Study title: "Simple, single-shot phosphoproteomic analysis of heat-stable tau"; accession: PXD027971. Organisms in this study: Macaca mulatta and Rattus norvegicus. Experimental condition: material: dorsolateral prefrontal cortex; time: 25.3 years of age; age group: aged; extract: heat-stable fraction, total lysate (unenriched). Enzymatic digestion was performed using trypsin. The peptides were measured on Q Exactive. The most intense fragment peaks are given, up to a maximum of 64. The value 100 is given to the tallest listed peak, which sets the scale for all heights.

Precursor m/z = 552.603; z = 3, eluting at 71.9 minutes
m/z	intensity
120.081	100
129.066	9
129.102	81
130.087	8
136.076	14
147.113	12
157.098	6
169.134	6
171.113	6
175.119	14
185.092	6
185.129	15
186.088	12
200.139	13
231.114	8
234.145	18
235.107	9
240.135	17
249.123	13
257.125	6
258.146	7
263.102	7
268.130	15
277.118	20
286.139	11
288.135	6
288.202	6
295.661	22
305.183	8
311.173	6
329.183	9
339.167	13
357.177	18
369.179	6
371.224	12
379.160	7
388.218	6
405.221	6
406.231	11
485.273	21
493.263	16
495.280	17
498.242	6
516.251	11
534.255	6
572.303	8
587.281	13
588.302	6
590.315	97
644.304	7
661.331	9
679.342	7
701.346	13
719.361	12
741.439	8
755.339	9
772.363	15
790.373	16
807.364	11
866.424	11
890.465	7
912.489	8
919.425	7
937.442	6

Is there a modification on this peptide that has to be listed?
No, none to report.

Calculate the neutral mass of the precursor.
That works out to 1654.787 Da: (m/z − 1.00728) × 3.

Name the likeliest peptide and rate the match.
EKFEAGQFEPSTAKS (confidence 0.99)

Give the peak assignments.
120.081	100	imm. F
129.066	9	internal AG
129.102	81	?
130.087	8	?
136.076	14	?
147.113	12	?
157.098	6	internal PS-CO
169.134	6	?
171.113	6	?
175.119	14	?
185.092	6	internal PS
185.129	15	?
186.088	12	internal GQ
200.139	13	internal AK
231.114	8	?
234.145	18	y2+
235.107	9	?
240.135	17	b2-H2O+
249.123	13	internal FE-CO
257.125	6	internal AGQ
258.146	7	b2+
263.102	7	?
268.130	15	internal PST-H2O
277.118	20	internal FE
286.139	11	internal PST
288.135	6	?
288.202	6	?
295.661	22	y6++
305.183	8	y3+
311.173	6	?
329.183	9	?
339.167	13	?
357.177	18	internal PSTA
369.179	6	?
371.224	12	?
379.160	7	?
388.218	6	y4-H2O+
405.221	6	?
406.231	11	y4+
485.273	21	internal PSTAK
493.263	16	y5+
495.280	17	?
498.242	6	?
516.251	11	b4-H2O+
534.255	6	b4+
572.303	8	y6-H2O+
587.281	13	b5-H2O+
588.302	6	?
590.315	97	y6+
644.304	7	b6-H2O+
661.331	9	?
679.342	7	?
701.346	13	y7-H2O+
719.361	12	y7+
741.439	8	?
755.339	9	?
772.363	15	b7-H2O+
790.373	16	b7+
807.364	11	?
866.424	11	y8+
890.465	7	?
912.489	8	?
919.425	7	b8-H2O+
937.442	6	b8+

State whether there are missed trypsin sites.
Missed after K2 and K14; count 2.

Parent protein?
Cytochrome c oxidase assembly factor 6 homolog (EGK_02123, A0A8J8YG66, Macaca mulatta), residues 139 to 153.

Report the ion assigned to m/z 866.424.
Assignment for m/z 866.424: y8+, i.e. the last 8 residues (FEPSTAKS), charge 1+.

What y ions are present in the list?
y2, y3, y4, y5, y6, y7 and y8.